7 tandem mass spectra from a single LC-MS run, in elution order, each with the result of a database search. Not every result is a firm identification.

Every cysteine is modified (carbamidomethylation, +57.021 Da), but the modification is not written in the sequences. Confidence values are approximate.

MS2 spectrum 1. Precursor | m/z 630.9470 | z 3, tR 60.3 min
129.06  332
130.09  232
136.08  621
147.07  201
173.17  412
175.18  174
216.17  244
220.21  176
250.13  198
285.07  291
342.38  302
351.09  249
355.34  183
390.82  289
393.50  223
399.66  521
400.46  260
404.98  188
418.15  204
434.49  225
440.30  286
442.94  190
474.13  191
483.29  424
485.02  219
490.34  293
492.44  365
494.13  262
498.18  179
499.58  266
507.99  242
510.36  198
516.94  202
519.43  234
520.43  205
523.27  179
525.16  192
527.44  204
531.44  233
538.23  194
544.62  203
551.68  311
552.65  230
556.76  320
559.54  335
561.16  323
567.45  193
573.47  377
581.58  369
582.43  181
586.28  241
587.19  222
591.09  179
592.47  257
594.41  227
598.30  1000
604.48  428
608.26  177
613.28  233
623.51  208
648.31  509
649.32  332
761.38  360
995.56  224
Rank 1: RRGS[Phospho]EDDSFLSSQGNR (98%)
Modifications: phosphorylation on S4; Precursor error: +9.2 ppm; Organism: Saccharomyces cerevisiae
Marked peaks:
y(1)	175.18
y(4)	474.13
y(5)	561.16
y(6)	648.31
y(7)	761.38
y(9)	995.56
y(9)++	498.18
b(8)++	492.44
b(4)-H3PO4++	220.21
b(7)-H3PO4++	399.66
b(9)-H3PO4++	516.94
b(9)-H2O++	556.76
b(10)-H3PO4++	573.47
a(1)	129.06
a(2) or b(5)-H3PO4++	285.07
a(3) or b(6)-H3PO4++	342.38
b(8)-H2O++ or b(13)-H3PO4+++	483.29
y(11)++ or b(10)-H2O++	613.28
precursor-H3PO4+++	598.30

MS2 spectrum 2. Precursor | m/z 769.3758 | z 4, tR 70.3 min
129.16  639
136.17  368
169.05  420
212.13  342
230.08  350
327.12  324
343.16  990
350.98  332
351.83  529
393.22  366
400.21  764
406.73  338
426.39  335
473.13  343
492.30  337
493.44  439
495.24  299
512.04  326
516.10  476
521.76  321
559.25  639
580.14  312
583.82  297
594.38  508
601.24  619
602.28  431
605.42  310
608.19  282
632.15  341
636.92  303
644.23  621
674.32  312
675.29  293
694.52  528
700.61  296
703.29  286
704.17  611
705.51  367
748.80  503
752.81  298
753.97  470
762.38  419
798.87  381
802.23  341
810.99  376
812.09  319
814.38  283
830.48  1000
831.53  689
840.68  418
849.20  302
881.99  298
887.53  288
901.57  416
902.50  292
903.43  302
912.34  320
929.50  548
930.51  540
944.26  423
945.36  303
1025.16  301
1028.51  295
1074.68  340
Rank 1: RNTTQTQVVS[Phospho]PTKVPNANNGDENEGPVK (90%); or RNTTQTQVVSPT[Phospho]KVPNANNGDENEGPVK (5%)
Positional isomers that this scan does not fully resolve.
Modifications: phosphorylation on S10; Precursor error: +8.9 ppm; Organism: Saccharomyces cerevisiae
Marked peaks (best match):
y(3)	343.16
y(4)	400.21
y(8)	887.53
y(9)	944.26
b(2)++	136.17
b(4)	473.13
b(5)	601.24
b(6)++	351.83
b(7)	830.48
b(8)	929.50
b(9)	1028.51
b(14)++	810.99
b(7) isotope	831.53
y(9) isotope	945.36

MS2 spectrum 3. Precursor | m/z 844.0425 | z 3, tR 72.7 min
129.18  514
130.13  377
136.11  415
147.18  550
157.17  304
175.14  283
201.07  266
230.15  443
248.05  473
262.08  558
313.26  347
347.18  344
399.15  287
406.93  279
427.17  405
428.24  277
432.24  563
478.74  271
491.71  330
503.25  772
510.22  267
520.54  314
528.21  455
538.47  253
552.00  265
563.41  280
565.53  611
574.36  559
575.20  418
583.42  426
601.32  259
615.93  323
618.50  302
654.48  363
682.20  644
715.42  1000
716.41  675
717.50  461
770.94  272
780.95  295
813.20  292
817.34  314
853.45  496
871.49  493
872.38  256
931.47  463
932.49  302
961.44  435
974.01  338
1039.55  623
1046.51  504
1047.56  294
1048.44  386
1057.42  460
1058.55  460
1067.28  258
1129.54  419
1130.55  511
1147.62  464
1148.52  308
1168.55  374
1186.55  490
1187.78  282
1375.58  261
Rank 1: RIEETSTNDTVEGESS[Phospho]PDAAVSR (85%); or RIEETSTNDTVEGES[Phospho]SPDAAVSR (10%)
Positional isomers that this scan does not fully resolve.
Modifications: phosphorylation on S16; Precursor error: +7.5 ppm; Organism: Saccharomyces cerevisiae
Marked peaks (best match):
y(1)	175.14
y(2)	262.08
y(4)	432.24
y(5)	503.25
y(6)	618.50
y(7)	715.42
b(3)	399.15
b(4)	528.21
b(7)	817.34
b(8)	931.47
b(9)	1046.51
b(10)	1147.62
b(10)++	574.36
b(12)	1375.58
y(1)-H2O	157.17
y(9)-H3PO4	871.49
b(4)-H2O	510.22
a(1)	129.18
y(6)-NH3 or a(5)	601.32
b(22)-H3PO4++ or b(10)-H2O	1129.54
y(9)-H3PO4 isotope	872.38
b(8) isotope	932.49
b(9) isotope	1047.56
b(10) isotope	1148.52

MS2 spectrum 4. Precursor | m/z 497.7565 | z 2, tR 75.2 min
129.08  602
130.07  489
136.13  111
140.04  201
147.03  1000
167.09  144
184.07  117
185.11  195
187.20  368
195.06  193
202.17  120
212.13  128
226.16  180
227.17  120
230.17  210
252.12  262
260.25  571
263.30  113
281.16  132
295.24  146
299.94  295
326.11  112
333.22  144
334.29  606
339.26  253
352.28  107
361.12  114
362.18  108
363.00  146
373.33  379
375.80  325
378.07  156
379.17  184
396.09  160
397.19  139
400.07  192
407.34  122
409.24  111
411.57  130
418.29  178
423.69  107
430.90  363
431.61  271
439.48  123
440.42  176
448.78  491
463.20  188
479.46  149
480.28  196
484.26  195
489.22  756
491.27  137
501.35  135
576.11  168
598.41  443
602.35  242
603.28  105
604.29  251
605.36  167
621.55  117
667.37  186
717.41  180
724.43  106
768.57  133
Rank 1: QTS[Phospho]PQLLK (95%)
Modifications: phosphorylation on S3; Precursor error: +8.9 ppm; Organism: Saccharomyces cerevisiae
Marked peaks:
y(1)	147.03
y(2)	260.25
y(3)	373.33
y(4)	501.35
y(5)	598.41
y(5)++	299.94
b(2)	230.17
b(3)	397.19
y(1)-H2O	129.08
y(6)-H3PO4	667.37
y(6)-H3PO4++	334.29
y(7)-H3PO4	768.57
b(2)-H2O	212.13
b(3)-H2O	379.17
b(5)-H2O	604.29
a(2)	202.17
precursor-H3PO4++	448.78
precursor-H2O++	489.22

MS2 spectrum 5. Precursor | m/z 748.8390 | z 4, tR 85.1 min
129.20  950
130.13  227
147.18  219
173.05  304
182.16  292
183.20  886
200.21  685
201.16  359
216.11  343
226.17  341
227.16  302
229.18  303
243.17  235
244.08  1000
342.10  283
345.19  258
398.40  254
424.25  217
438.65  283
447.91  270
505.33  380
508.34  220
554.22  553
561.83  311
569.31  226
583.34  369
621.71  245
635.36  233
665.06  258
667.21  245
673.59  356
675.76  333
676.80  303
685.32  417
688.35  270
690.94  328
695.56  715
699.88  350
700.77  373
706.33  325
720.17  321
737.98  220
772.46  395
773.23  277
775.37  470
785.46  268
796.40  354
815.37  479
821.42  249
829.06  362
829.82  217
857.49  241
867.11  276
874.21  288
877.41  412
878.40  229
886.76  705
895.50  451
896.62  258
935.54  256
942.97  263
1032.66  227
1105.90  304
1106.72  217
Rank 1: QVGSS[Phospho]KPEVIDLDTES[Phospho]DQESTNKTPK (60%); or QVGSS[Phospho]KPEVIDLDT[Phospho]ESDQESTNKTPK (20%); or QVGS[Phospho]SKPEVIDLDTES[Phospho]DQESTNKTPK (10%)
Positional isomers that this scan does not fully resolve.
Organism: Saccharomyces cerevisiae
Marked peaks (best match):
y(1)	147.18
y(2)	244.08
y(3)	345.19
y(6)	688.35
y(9)	1032.66
y(14)+++	554.22
y(15)++	886.76
y(18)+++	700.77
b(6)	667.21
y(1)-H2O	129.20
y(2)-H2O	226.17
y(14)-H2O++	821.42
y(16)-H2O++	935.54
b(8)-H3PO4++	398.40
b(9)-H3PO4++	447.91
b(11)-H3PO4++	561.83
b(13)-H3PO4++	675.76
a(2)	200.21
b(6)-H3PO4 or y(5)-H2O	569.31
y(7) or b(14)++	775.37

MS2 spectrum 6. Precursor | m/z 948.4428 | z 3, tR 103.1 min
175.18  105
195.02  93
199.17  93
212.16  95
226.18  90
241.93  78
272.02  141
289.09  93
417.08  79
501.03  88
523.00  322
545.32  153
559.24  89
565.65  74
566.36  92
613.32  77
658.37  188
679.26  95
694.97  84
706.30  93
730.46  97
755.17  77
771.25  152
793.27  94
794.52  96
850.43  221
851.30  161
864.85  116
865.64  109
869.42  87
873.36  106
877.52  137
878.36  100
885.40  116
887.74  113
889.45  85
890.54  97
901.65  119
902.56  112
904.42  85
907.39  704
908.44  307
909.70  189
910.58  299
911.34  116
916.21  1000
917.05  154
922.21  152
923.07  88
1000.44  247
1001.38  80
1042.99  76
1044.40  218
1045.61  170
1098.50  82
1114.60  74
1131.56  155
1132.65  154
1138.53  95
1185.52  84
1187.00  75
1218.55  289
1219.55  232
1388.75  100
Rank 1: DRFGS[Phospho]LINDQGTAGLSSHGGSFAAQNR (99%)
Modifications: phosphorylation on S5; Precursor error: +9.9 ppm; Organism: Saccharomyces cerevisiae
Marked peaks:
y(1)	175.18
y(2)	289.09
y(3)	417.08
y(5)	559.24
y(6)	706.30
y(7)	793.27
y(8)	850.43
y(9)	907.39
y(10)++	523.00
y(11)	1131.56
y(11)++	566.36
y(12)	1218.55
y(14)	1388.75
y(14)++	694.97
y(15)++	730.46
y(18)++	873.36
b(2)	272.02
b(7)	869.42
b(9)	1098.50
y(9)-H2O	889.45
y(11)-NH3	1114.60
b(5)-H3PO4	545.32
b(6)-H3PO4	658.37
b(8)-H3PO4	885.40
b(9)-H3PO4	1000.44
b(11)-H3PO4	1185.52
b(13)-H3PO4++	679.26
y(10) or y(21)++	1044.40
precursor-H3PO4+++	916.21
y(9) isotope	908.44
b(9)-H3PO4 isotope	1001.38
y(12) isotope	1219.55

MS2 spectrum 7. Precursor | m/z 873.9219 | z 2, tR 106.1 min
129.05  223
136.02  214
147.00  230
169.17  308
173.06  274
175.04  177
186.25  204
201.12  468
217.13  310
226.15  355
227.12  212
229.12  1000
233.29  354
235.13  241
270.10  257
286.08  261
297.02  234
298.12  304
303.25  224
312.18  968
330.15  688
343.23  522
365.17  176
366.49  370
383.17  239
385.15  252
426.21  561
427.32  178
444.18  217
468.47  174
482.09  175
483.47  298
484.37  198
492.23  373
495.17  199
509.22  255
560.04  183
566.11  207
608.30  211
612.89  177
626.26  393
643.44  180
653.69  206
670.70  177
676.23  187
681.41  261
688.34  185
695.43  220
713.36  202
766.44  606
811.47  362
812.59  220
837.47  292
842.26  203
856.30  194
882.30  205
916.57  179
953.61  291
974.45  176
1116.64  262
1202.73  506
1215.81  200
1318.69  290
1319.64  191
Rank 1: LDTVSDYAASVTT[Phospho]PVK (60%); or LDTVSDYAASVT[Phospho]TPVK (35%)
Positional isomers that this scan does not fully resolve.
Organism: Saccharomyces cerevisiae
Marked peaks (best match):
y(1)	147.00
y(3)	343.23
y(7)	811.47
y(8)	882.30
y(9)	953.61
y(10)	1116.64
y(12)	1318.69
b(2)	229.12
b(3)	330.15
y(1)-H2O	129.05
y(4)-H3PO4	426.21
y(5)-NH3	608.30
y(6)-H3PO4	626.26
y(7)-H3PO4	713.36
b(3)-H2O	312.18
a(2)	201.12
a(7)	766.44
imm(Y)	136.02
y(4)-H3PO4 isotope	427.32
y(7) isotope	812.59

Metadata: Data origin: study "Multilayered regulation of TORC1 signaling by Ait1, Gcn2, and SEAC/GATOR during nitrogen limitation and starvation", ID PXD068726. The sample was sourced from Saccharomyces cerevisiae. Proteins reduced/alkylated (TCEP, iodoacetamide), digested with LysC then trypsin, C18 desalted, phosphopeptides enriched with Ti(IV)-IMAC (flow-through kept for total protein); label-free LC-MS/MS on Orbitrap Fusion Lumos. Proteins were digested with trypsin. Which instrument? Orbitrap Fusion Lumos. Fragment m/z values are accurate only to about 0.5.